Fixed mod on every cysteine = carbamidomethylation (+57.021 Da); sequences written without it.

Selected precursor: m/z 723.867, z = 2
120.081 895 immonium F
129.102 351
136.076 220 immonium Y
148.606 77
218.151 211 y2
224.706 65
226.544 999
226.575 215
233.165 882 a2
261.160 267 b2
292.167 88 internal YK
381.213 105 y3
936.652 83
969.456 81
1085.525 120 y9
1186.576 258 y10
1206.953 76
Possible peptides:
* FLTGYDQQLYKA [90%]
Formula: C68H99N15O20 | Explained intensity: 61% | Bond coverage: 4 of 11 | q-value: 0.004 | Taxon: Fervidobacterium gondwanense | Precursor neutral mass: 1445.719 Da | Specificity: one end was not made by the enzyme

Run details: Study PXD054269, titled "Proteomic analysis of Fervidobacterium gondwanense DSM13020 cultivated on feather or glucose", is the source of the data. Source organism: Fervidobacterium gondwanense DSM 13020. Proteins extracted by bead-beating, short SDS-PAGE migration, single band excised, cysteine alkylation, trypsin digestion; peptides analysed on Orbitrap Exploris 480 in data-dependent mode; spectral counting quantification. Recorded for this sample: strain: DSM 13020; genome: CP126501. Enzymatic digestion was performed using trypsin. Instrument used: Orbitrap Exploris 480.